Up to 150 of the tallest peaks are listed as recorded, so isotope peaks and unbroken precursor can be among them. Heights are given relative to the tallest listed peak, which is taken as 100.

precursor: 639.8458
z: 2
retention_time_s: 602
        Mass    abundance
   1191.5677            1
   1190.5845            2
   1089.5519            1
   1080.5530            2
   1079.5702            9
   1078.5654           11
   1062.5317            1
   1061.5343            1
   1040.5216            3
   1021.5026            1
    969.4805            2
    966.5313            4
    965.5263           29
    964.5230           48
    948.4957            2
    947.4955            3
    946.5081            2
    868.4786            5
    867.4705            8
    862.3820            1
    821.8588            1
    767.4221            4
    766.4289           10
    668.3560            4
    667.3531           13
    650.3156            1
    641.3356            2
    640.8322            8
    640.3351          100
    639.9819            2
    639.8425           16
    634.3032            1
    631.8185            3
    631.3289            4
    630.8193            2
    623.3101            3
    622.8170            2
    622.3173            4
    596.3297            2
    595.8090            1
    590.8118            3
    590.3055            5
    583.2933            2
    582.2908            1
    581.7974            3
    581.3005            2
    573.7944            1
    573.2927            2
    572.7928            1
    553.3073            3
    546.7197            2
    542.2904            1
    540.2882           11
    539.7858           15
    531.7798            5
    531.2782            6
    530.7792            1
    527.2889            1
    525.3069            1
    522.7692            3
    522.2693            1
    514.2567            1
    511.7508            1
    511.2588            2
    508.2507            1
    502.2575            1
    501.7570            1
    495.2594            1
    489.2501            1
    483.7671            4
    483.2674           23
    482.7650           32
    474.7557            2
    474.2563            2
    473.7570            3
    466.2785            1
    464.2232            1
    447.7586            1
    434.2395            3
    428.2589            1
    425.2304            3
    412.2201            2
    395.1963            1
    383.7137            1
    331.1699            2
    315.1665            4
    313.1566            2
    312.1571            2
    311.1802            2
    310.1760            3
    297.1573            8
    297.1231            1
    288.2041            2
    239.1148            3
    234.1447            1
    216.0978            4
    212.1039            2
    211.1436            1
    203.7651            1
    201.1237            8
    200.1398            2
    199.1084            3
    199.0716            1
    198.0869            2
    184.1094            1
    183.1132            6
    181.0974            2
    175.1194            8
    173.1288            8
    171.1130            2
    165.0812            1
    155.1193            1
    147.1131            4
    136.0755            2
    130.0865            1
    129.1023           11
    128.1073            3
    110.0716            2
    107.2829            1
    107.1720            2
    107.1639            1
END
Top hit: VTNPTVNSYKR, 99%
PTMs: none | Calculated monoisotopic mass: 1277.6728 Da | Precursor mass error: +3.3 ppm | Protein match: Glutamine synthetase (glnA, O59648)
Peak labels:
y1 175.1194
y3 466.2785
y4 553.3073
y5 667.3531
y6 766.4289
y6++ 383.7137
y7 867.4705
y7++ 434.2395
y8 964.5230
y8++ 482.7650
y9 1078.5654
y9++ 539.7858
y10++ 590.3055
b2 201.1237
b3 315.1665
b4 412.2201
y7-H2O++ 425.2304
y8-H2O 946.5081
y8-NH3 947.4955
y8-H2O++ 473.7570
y9-NH3 1061.5343
y9-H2O++ 530.7792
y9-NH3++ 531.2782
y10-H2O++ 581.3005
y10-NH3++ 581.7974
b2-H2O 183.1132
b3-H2O 297.1573
b4-NH3 395.1963
b5-H2O 495.2594
a2 173.1288
parent-NH3++ 631.3289
parent++ 639.8425
internal PT-CO 171.1130
internal PT-H2O 181.0974
internal NP-CO 184.1094
internal TN-H2O 198.0869
internal PT 199.1084
internal NP 212.1039
internal TN 216.0978
imm(Y) 136.0755
y8-H2O++ iso1 474.2563
y8-H2O++ iso2 474.7557
y8++ iso1 483.2674
y8++ iso2 483.7671
y9-NH3++ iso1 531.7798
y9++ iso1 540.2882
y10++ iso1 590.8118
y5 iso1 668.3560
y7 iso1 868.4786
y8-NH3 iso1 948.4957
y8 iso1 965.5263
y8 iso2 966.5313
y9-NH3 iso1 1062.5317
y9 iso1 1079.5702

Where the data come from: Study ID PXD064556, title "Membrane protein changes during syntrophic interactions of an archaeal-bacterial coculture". Organisms in this study: Nitratidesulfovibrio vulgaris str. Hildenborough and Methanococcus maripaludis S2. Proteins were proteolysed with trypsin. Spectra were recorded on Orbitrap Exploris 480 using HCD fragmentation.